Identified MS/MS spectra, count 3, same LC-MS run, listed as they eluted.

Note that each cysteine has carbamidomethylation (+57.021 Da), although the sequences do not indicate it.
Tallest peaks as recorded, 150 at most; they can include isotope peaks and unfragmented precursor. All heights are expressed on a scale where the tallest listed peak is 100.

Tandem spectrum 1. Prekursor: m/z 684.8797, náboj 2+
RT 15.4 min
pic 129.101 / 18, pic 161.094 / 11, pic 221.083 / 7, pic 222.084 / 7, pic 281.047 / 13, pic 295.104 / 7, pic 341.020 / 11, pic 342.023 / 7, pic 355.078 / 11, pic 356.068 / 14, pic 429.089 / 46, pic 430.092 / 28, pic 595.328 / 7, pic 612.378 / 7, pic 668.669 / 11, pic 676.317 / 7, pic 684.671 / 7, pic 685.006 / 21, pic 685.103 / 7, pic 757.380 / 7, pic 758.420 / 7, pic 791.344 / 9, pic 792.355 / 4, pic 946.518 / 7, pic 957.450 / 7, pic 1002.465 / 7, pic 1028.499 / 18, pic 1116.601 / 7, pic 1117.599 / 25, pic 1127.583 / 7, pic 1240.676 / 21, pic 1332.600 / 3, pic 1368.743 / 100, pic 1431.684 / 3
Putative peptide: KLVAAEGYGGLYK
Match probability: 0.99
Peak annotations:
b6	612.378
y7	757.380
b10	946.518
y9	957.450
y10	1028.499
y11	1127.583
y12	1240.676

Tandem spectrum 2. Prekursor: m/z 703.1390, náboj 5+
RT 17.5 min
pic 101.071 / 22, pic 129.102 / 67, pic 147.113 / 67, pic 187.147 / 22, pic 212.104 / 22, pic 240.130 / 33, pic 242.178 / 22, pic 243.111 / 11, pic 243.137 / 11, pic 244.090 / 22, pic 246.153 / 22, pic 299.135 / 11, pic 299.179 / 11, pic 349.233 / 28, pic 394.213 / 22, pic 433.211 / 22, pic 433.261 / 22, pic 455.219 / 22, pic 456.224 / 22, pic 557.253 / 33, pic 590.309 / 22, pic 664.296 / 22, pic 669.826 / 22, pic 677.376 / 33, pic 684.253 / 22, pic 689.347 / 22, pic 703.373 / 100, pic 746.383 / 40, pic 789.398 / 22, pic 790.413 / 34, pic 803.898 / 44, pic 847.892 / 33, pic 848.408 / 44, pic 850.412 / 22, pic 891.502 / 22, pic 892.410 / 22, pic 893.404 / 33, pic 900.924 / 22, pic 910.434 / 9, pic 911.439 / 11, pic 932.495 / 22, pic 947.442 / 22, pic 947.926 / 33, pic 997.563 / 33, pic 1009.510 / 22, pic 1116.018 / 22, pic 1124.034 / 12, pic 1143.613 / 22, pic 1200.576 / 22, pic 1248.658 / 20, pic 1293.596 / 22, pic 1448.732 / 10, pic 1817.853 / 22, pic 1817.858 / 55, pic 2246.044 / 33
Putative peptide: LEDHTNSIVEKPDTDPNDNENHEGLYFLKK
Match probability: 0.90
Peak annotations:
y1-H2O	129.102
y1	147.113
b2	243.137
y12²⁺	746.383
y13²⁺	803.898
b15²⁺	847.892
b8-H2O	892.410
b8-NH3	893.404
y15-NH3²⁺	900.924
b8	910.434
y8	997.563
b9	1009.510
y10	1248.658
y15	1817.858
y19	2246.044

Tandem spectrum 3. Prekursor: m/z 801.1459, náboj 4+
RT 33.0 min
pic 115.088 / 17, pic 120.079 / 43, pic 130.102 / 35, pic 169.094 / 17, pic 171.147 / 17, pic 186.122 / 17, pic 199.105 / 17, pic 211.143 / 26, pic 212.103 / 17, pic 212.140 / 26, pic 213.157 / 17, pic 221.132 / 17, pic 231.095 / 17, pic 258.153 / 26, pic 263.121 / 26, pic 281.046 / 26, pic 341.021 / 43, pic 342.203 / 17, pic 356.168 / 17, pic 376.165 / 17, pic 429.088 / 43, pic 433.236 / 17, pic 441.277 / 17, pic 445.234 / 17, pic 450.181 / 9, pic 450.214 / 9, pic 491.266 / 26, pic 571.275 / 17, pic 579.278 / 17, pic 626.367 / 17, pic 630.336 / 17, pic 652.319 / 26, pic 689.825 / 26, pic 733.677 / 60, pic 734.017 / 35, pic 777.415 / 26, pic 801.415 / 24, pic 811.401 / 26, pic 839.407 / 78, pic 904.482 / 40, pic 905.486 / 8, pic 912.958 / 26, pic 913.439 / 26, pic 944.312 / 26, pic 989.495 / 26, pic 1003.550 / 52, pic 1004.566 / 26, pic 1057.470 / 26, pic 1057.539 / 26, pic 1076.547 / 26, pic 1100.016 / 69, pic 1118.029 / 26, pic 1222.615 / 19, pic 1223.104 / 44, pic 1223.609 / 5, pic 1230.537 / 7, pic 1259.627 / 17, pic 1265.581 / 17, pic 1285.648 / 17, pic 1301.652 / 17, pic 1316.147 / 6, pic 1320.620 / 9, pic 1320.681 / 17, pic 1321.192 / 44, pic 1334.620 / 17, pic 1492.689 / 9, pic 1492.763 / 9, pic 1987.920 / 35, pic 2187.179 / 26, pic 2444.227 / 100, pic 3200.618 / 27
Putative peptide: LKFTTSPEVPNYFGEILADRGEMDLACK
Match probability: 0.90
Peak annotations:
immonium F	120.079
b3-H2O²⁺	186.122
y4	491.266
y12²⁺	689.825
y19³⁺	733.677
y19³⁺ iso1	734.017
y15²⁺	839.407
b8	904.482
b8 iso1	905.486
b9	1003.550
y19²⁺	1100.016
y11	1265.581
y17	1987.920

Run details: Sample conditions: organism: Schwanniomyces etchellsii; strain: CECT 11406; material: yeast cells. Digest: trypsin. The instrument in this experiment was TripleTOF 6600+.